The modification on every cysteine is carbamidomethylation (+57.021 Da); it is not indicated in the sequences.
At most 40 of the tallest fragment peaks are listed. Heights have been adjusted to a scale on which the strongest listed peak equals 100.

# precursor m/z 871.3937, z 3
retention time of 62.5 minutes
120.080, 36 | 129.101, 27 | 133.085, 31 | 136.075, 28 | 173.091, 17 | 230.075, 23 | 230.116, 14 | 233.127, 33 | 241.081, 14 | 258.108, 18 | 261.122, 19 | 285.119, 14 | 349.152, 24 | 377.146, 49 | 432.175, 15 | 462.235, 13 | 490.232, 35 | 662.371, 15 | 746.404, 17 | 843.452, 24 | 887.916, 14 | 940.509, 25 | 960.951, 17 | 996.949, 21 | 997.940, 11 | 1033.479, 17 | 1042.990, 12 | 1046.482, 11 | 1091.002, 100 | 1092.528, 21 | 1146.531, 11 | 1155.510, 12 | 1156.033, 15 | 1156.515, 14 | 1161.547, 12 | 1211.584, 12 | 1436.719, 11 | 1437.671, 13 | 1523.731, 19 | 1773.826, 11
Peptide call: SSQEPYFSYSGAFKCLRDGAGDVA
Conf.: fairly high, 90%
Mods: only the fixed ones
Calculated mass: 2611.1649 Da
Explained intensity: 36%
Cleavages seen: 9 of 23
Source protein: Lactotransferrin (LTF, P02788)
Residues: 203-226
Taxon: Homo sapiens
Stretches of unproven order: S1-Q3, P5-Y6, S8-Y9, G11-F13, C15-G19, A20-A24
Ions assigned:
120.080, 36 <Imm-F> | 129.101, 27 <?> | 133.085, 31 <?> | 136.075, 28 <Imm-Y> | 173.091, 17 <?> | 230.075, 23 <?> | 230.116, 14 <?> | 233.127, 33 <?> | 241.081, 14 <?> | 258.108, 18 <?> | 261.122, 19 <?> | 285.119, 14 <b3-H2O> | 349.152, 24 <?> | 377.146, 49 <?> | 432.175, 15 <b4> | 462.235, 13 <?> | 490.232, 35 <?> | 662.371, 15 <?> | 746.404, 17 <?> | 843.452, 24 <?> | 887.916, 14 <?> | 940.509, 25 <?> | 960.951, 17 <y18++> | 996.949, 21 <?> | 997.940, 11 <?> | 1033.479, 17 <y10> | 1042.990, 12 <?> | 1046.482, 11 <?> | 1091.002, 100 <b19++> | 1092.528, 21 <?> | 1146.531, 11 <y21-H2O++> | 1155.510, 12 <y21++> | 1156.033, 15 <?> | 1156.515, 14 <?> | 1161.547, 12 <y11> | 1211.584, 12 <?> | 1436.719, 11 <y14> | 1437.671, 13 <?> | 1523.731, 19 <y15> | 1773.826, 11 <y17>

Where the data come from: The sample comes from Homo sapiens. Recorded for this sample: material: tear fluid; extract: endogenous peptides (10 kDa filtrate). Was there a digestion step? No, the peptides were measured without protease treatment. Fragment spectra were generated by HCD and measured on Orbitrap Eclipse.